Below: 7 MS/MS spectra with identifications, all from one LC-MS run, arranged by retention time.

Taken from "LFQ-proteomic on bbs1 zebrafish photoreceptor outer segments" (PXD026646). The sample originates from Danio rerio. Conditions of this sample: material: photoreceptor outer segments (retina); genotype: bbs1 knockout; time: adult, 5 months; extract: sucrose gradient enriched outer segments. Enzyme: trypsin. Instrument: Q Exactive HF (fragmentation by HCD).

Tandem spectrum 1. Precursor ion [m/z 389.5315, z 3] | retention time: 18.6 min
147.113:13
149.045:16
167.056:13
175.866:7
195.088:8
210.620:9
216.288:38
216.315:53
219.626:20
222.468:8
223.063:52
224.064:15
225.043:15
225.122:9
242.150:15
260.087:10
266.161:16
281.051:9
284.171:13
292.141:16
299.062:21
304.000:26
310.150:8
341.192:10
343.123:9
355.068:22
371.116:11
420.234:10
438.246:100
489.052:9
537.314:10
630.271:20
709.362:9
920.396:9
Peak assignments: 438.246 [y4], 630.271 [b6], 219.626 [y4++], 292.141 [internal-PGH], 266.161 [y2-H2O], 242.150 [b2], 147.113 [y1], 284.171 [y2], 260.087 [internal-SGD], 341.192 [y3], 537.314 [y5], 420.234 [y4-H2O], 709.362 [y7], 225.122 [b2-NH3]
Sequences that fit:
1) LQESGDVPGHK (confidence 0.99)
Chemical formula: C49H79N15O18; Measured neutral mass: 1165.573 Da; Residues whose order the peaks leave open: L1-Q2, E3-S4, G5-D6

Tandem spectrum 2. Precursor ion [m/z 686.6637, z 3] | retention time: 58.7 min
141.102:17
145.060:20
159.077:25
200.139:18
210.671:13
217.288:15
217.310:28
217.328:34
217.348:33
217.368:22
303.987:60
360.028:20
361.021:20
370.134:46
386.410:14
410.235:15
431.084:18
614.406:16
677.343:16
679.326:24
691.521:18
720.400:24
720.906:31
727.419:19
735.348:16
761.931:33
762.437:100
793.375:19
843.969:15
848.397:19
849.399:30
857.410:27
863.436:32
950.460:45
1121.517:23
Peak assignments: 950.460 [y16++], 863.436 [y7], 857.410 [y14++], 159.077 [b2], 679.326 [y11++], 1121.517 [y9], 848.397 [y14-H2O++], 793.375 [y13++]
Sequences that fit:
1) SASVQEVHVEEPEEFVSR (confidence 0.90)
Chemical formula: C88H136N24O33; Measured neutral mass: 2056.969 Da; Residues whose order the peaks leave open: S1-A2, S3-V4, E6-V7, H8-V9, P12-R18

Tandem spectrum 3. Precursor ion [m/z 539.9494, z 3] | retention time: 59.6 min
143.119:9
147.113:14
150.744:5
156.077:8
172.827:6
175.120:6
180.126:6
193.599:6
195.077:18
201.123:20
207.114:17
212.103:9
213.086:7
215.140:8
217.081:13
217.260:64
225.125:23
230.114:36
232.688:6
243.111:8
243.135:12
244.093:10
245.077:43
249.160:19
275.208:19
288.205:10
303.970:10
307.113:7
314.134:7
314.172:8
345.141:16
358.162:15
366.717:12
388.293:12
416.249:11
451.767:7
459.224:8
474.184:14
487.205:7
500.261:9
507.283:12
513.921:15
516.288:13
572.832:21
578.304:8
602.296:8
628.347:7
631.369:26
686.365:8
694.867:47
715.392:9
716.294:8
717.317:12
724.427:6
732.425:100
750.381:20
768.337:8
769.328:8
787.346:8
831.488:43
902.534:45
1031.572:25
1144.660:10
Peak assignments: 732.425 [y6], 694.867 [y12++], 902.534 [y8], 245.077 [internal-DE], 831.488 [y7], 230.114 [b2], 1031.572 [y9], 225.125 [internal-EL-H2O], 572.832 [y10++], 201.123 [internal-VT], 750.381 [y13-NH3++], 275.208 [y2], 345.141 [b3], 358.162 [internal-DEL], 147.113 [y1], 474.184 [b4], 516.288 [y9++], 217.081 [internal-DE-CO], 388.293 [y3], 507.283 [y9-H2O++], 366.717 [y6++], 243.135 [internal-EL], 416.249 [y7++], 1144.660 [y10], 244.093 [internal-QD], 212.103 [b2-H2O], 715.392 [y6-NH3], 769.328 [b7-H2O], 787.346 [b7], 314.172 [internal-LEA], 215.140 [internal-EL-CO], 213.086 [b2-NH3], 451.767 [y8++], 487.205 [internal-DELE], 628.347 [y11-H2O++]
Sequences that fit:
1) TQDELEAVTNEIKK (confidence 0.99)
Chemical formula: C68H116N18O27; Measured neutral mass: 1616.826 Da; Residues whose order the peaks leave open: T1-Q2, T9-E11

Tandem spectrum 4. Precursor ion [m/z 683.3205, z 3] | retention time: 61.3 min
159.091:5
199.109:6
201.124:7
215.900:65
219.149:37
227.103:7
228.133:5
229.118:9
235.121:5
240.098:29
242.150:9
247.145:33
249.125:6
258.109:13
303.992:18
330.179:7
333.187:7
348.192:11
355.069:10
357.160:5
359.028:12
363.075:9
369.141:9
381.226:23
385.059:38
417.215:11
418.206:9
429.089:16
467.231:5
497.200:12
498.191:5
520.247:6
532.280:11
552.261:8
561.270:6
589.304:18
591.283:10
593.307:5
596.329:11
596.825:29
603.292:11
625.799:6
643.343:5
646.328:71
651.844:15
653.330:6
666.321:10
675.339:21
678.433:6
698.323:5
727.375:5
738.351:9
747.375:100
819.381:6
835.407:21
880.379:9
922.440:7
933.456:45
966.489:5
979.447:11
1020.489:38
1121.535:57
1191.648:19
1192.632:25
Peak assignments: 835.407 [y8], 979.447 [b8], 591.283 [y6], 738.351 [y7], 880.379 [b7], 418.206 [y8++], 922.440 [y9], 520.247 [y5]
Sequences that fit:
1) YREQTSDVFSPFASSNGR (confidence 0.90)
Chemical formula: C88H130N26O31; Measured neutral mass: 2046.940 Da; Residues whose order the peaks leave open: Y1-D7, S14-R18

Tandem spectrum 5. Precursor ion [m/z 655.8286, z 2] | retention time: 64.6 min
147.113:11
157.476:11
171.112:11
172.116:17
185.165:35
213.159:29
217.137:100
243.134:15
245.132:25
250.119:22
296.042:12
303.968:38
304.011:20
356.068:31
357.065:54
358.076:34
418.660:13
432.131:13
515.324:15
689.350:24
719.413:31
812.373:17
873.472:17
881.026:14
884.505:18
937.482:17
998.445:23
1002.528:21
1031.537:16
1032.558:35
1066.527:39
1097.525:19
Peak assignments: 217.137 [a2], 1066.527 [y10], 719.413 [y7], 245.132 [b2], 1002.528 [y10-CH4SO], 937.482 [y9], 515.324 [y5], 147.113 [y1]
Sequences that fit:
1) MIEAM[Oxidation]GFTGPLK (confidence 0.90)
Chemical formula: C58H95N13O17S2; Measured neutral mass: 1309.643 Da; Residues whose order the peaks leave open: M1-I2, A4-M5, G6-F7, T8-L11

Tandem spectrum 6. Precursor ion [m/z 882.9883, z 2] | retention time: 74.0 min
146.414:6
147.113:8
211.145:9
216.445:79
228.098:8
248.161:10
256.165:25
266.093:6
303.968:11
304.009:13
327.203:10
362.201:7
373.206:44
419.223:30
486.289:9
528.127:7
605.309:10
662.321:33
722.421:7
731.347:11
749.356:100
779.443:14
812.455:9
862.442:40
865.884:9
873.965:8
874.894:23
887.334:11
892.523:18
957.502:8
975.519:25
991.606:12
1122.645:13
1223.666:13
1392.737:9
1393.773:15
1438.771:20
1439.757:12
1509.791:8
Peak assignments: 373.206 [y3], 256.165 [b3], 1438.771 [y14], 892.523 [y8], 779.443 [y7], 1223.666 [y11], 1122.645 [y10], 991.606 [y9], 327.203 [b4], 486.289 [y4], 147.113 [y1], 1509.791 [y15], 873.965 [precursor-H2O++], 722.421 [y6]
Sequences that fit:
1) AALAGGTTMVIGHVLPEK (confidence 0.99)
Chemical formula: C78H133N21O23S; Measured neutral mass: 1763.962 Da; Residues whose order the peaks leave open: A1-L3, G5-T7, H13-V14, P16-E17

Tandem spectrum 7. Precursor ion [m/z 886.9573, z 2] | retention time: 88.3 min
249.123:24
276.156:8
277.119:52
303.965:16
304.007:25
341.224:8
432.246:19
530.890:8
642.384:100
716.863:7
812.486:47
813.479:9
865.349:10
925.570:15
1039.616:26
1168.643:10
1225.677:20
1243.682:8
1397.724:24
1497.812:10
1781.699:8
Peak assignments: 642.384 [y6], 277.119 [b2], 812.486 [y8], 1039.616 [y10], 249.123 [a2], 1397.724 [y14], 1225.677 [y12], 432.246 [y4], 925.570 [y9], 1168.643 [y11], 276.156 [y2]
Sequences that fit:
1) FEVGDGENLGLPLGVEK (confidence 0.99)
Chemical formula: C79H125N19O27; Measured neutral mass: 1771.900 Da; Residues whose order the peaks leave open: F1-E2, G4-D5, G10-L11, P12-L13, G14-V15, E16-K17